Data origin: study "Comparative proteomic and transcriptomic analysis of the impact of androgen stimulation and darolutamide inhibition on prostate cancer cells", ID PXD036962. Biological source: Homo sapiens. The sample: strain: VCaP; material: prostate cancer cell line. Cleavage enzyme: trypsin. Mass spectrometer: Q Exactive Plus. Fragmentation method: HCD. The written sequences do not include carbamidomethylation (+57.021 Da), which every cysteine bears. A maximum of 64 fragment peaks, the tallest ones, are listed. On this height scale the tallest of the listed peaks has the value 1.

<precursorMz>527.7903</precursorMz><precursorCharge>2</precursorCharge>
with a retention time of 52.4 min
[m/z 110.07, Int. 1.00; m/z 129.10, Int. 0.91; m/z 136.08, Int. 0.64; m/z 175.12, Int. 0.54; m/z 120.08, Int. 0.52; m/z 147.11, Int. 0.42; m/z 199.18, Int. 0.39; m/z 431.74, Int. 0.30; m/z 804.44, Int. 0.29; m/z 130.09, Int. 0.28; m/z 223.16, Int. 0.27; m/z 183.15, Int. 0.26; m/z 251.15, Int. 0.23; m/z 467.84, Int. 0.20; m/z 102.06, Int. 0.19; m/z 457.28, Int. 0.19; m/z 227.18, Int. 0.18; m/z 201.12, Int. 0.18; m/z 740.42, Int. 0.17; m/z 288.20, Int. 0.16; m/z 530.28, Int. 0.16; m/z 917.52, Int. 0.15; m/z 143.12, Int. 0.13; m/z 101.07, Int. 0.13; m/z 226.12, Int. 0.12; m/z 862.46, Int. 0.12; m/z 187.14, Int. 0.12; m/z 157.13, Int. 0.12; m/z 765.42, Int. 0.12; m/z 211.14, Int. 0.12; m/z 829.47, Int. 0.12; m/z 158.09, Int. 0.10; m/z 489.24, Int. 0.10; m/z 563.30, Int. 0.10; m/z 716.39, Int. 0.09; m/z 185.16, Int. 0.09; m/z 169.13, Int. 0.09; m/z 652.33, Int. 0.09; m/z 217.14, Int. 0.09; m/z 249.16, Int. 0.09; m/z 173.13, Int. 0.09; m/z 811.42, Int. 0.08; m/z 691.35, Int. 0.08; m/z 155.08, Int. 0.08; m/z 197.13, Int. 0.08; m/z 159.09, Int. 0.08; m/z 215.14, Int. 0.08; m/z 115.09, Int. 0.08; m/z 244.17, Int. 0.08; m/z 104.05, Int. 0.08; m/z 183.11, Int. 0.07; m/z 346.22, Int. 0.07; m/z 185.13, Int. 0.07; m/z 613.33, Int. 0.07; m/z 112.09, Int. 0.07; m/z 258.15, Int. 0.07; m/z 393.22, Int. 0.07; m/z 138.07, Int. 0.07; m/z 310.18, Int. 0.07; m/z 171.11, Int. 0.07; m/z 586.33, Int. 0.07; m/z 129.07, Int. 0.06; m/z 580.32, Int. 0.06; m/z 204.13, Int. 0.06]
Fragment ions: y_1 +R 175.12, y_2 +L 288.20, y_4 +GW(diox) 563.30, y_5 +Q 691.35, y_6 +L 804.44, y_7 +L 917.52, b_2 +HL 251.15, y_1-NH3 158.09, y_3-NH3 489.24, b_3-H2O 346.22, b_7-H2O 862.46, b_7-H2O^2 431.74, a_2 223.16, imm. Q 101.07, imm. H 110.07, imm. R-NH3 112.09, imm. W 159.09
ID: HLLQGW(diox)LR (confidence 0.90)
Modified residues: dioxidation on W6; Monoisotopic mass: 1053.5720 Da; Intensity explained: 33%; Measured neutral mass: 1053.566 Da; Order not shown by the fragments: G5-W6